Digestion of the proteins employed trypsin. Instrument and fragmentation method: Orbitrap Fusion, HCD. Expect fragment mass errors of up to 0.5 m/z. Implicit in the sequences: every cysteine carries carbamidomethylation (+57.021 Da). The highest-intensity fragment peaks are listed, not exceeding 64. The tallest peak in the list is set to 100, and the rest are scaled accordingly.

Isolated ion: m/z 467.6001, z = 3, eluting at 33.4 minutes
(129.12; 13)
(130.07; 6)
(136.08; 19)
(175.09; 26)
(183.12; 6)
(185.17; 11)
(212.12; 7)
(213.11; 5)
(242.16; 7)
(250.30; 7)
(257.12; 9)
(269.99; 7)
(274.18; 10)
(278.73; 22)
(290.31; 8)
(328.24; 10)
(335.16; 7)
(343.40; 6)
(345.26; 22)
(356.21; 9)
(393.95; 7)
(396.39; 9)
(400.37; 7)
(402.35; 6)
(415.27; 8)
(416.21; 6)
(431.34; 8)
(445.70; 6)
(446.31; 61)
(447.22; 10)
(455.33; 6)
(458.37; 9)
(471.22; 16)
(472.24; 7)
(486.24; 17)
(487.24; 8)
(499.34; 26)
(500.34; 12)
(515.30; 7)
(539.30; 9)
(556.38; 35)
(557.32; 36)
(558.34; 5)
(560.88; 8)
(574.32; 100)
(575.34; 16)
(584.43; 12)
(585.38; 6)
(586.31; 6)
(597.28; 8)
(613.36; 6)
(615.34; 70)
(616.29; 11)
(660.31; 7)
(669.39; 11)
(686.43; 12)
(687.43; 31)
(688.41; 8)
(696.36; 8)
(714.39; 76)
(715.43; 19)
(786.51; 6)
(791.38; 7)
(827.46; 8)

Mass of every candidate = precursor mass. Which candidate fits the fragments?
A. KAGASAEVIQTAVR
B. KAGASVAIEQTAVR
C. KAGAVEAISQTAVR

A fits best.

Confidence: 99%
Matched peaks:
129.12,b3++
175.09,y1+
183.12,b2-NH3+
257.12,b3+
274.18,y2+
328.24,b4+
345.26,y3+
393.95,y7++
415.27,b5+
446.31,y4+
447.22,y4+ M+1
458.37,y8++
486.24,b6+
556.38,y5-H2O+
557.32,y5-NH3+
558.34,y5-NH3+ M+1
574.32,y5+
575.34,y5+ M+1
597.28,b7-H2O+
615.34,b7+
616.29,b7+ M+1
669.39,y6-H2O+
687.43,y6+
688.41,y6+ M+1
696.36,b8-H2O+
714.39,b8+
715.43,b8+ M+1
786.51,y7+
827.46,b9+